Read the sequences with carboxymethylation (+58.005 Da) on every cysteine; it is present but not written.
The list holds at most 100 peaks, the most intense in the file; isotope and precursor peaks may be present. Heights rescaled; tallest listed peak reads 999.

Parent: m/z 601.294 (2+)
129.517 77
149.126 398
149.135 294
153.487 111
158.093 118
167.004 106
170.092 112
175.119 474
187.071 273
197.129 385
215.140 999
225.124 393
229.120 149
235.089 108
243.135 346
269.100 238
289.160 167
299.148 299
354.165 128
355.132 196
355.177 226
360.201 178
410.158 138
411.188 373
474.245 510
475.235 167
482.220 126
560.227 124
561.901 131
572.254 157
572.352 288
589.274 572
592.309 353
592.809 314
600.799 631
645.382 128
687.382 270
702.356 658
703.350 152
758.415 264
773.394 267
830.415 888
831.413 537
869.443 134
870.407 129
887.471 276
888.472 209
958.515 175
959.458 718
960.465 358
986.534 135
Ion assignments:
175.12 y1
289.16 y2
360.20 y3
474.25 y4
589.27 y5
702.36 y6
773.39 y7
830.42 y8
959.46 y9
243.14 b2
158.09 y1-17
225.12 b2-18
354.17 b3-18
411.19 b4-18
215.14 a2
187.07 internal-EG
229.12 internal-LD
831.41 y8 isotope
960.47 y9 isotope
Possible peptides:
1. ELEGALDNANR | 0.99
Modified residues: none; Chemical formula: C48H80N16O20; Calculated mass: 1200.5735 Da; Share of listed intensity explained: 54%; Backbone bonds with an ion: 9 of 10; Source protein: Paramyosin (MEDL_24660, A0A8S3RM96); Residues: 551-561; Protein's organism: Mytilus edulis; Observed mass: 1200.573 Da

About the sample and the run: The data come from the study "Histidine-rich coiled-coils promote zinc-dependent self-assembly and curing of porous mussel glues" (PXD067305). Sample species: Mytilus edulis. Cleavage enzyme: trypsin. Instrument of acquisition: Orbitrap Fusion.